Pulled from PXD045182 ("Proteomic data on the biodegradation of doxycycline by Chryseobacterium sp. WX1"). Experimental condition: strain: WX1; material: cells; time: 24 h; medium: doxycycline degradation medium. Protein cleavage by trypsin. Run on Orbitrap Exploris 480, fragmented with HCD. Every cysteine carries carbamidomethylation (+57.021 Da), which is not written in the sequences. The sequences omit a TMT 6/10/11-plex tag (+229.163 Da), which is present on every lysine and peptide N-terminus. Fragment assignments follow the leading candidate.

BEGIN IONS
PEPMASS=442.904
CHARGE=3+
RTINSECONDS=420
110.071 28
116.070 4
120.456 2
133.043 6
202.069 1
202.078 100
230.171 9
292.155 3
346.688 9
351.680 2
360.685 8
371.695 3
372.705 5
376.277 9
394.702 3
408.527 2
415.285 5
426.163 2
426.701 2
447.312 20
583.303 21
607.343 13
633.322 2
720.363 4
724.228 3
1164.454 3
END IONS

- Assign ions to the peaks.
  Imm-H at 110.071, b3 at 583.303, y2 at 447.312, y3 at 607.343, intact tag at 230.171, y1 at 376.277, b4++ at 360.685, Imm-C(cam) at 133.043, y4++ at 372.705, b4 at 720.363, b3++ at 292.155, b4-H2O++ at 351.680

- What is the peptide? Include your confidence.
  {"HTDHCAK": 0.95}

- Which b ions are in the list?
  b3 and b4.

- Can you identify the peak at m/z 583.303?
  The identity of the m/z 583.303 peak is b3: the first 3 residues (HTD), charge 1+.

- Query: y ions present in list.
  y1, y2, y3 and y4.

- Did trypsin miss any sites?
  Zero.